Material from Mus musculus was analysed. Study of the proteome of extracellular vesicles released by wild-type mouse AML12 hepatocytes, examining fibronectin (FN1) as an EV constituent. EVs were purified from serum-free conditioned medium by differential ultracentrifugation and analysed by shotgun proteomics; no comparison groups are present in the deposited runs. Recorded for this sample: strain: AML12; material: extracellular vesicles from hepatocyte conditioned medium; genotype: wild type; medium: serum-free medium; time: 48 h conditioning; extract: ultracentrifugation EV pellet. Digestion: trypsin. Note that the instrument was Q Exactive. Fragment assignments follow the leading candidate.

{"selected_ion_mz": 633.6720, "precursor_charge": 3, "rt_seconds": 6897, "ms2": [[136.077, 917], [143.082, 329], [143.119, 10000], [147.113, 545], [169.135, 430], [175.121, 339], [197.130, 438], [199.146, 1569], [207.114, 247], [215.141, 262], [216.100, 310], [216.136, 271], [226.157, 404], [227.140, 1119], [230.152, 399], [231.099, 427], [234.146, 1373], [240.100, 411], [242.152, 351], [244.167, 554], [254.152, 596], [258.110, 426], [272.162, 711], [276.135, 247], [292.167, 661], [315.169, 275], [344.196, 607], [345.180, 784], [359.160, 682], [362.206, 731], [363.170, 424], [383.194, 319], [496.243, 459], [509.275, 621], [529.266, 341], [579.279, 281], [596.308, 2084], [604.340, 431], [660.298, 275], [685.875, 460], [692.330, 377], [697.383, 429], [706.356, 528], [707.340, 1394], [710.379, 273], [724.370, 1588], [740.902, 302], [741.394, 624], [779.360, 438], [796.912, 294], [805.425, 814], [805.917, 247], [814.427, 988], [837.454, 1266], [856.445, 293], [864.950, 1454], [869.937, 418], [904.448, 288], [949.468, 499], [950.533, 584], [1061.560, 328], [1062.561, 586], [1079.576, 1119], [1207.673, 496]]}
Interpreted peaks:
  147.113 y1 +K
  234.146 y2 +S
  362.206 y3 +Q
  509.275 y4 +F
  596.308 y5 +S
  724.370 y6 +Q
  837.454 y7 +L
  950.533 y8 +L
  1079.576 y9 +E
  1207.673 y10 +K
  604.340 y10++
  685.875 y11++ +Y
  814.427 y13++ +EQ
  864.950 y14++ +T
  272.162 b2 +(cam)-LT
  529.266 b4 +EQ
  692.330 b5 +Y
  949.468 b7 +KE
  1062.561 b8 +L
  216.136 y2-H2O
  344.196 y3-H2O
  345.180 y3-NH3
  579.279 y5-NH3
  706.356 y6-H2O
  707.340 y6-NH3
  1061.560 y9-H2O
  740.902 y12-H2O++
  741.394 y12-NH3++
  805.425 y13-H2O++
  805.917 y13-NH3++
  856.445 y14-NH3++
  254.152 b2-H2O
  383.194 b3-H2O
  143.119 a1
  244.167 a2
  216.100 internal QS
  231.099 internal TE
  240.100 internal EQ-H2O
  242.152 internal LQ
  258.110 internal EQ
  276.135 internal FQ
  292.167 internal YK
  359.160 internal TEQ
  363.170 internal QSF
  136.077 imm Y
Match: (cam)-LTEQYKELLQSFQSK (prob. 85%)
Elemental formula: C85H135N21O28; Precursor error: +8.2 ppm; Intensity explained: 82%; Protein match: Clusterin (Clu, Q06890); Residues: 336-350; Species: Mus musculus; Precursor neutral mass: 1897.994 Da; Order not shown by the fragments: E3-Q4